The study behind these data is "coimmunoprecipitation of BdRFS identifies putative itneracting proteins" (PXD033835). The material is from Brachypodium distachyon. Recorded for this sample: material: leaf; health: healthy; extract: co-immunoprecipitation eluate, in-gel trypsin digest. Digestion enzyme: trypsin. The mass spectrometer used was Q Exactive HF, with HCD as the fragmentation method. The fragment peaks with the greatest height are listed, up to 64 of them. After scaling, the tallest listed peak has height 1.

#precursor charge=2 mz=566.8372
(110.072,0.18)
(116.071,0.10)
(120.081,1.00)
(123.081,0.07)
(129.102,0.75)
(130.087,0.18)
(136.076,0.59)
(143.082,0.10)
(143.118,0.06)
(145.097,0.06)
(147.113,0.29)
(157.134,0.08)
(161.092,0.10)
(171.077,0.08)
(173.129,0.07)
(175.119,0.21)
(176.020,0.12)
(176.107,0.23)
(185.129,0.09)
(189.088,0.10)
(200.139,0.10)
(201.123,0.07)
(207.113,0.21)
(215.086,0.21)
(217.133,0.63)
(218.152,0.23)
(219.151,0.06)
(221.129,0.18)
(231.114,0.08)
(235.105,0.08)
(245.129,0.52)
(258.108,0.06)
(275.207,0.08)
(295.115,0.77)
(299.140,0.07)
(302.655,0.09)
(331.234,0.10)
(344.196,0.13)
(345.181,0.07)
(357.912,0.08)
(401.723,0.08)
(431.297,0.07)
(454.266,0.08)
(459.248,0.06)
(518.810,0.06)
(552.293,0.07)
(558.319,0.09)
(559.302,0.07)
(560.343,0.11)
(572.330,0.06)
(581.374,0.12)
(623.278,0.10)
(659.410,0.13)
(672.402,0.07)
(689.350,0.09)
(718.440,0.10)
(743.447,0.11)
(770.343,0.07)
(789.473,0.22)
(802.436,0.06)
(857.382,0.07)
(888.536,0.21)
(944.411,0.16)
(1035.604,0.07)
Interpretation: PFVAHHLLAK
Probability: 99%
PTMs: none | Precursor mass error: +4.0 ppm | Intensity explained: 53% | Bond coverage: 9 of 9 | Measured neutral mass: 1131.660 Da
Peak labels: 110.072 Imm-H | 120.081 Imm-F | 129.102 y1-H2O | 130.087 y1-NH3 | 147.113 y1 | 157.134 internal LA-CO | 185.129 internal LA | 200.139 y2-H2O | 201.123 y2-NH3 | 217.133 a2 | 218.152 y2 | 245.129 b2 | 331.234 y3 | 344.196 b3 | 345.181 b6 2+ | 401.723 b7 2+ | 459.248 internal AHHL | 552.293 b5 | 558.319 p-NH3 2+ | 581.374 y5 | 689.350 b6 | 718.440 y6 | 789.473 y7 | 802.436 b7 | 888.536 y8 | 1035.604 y9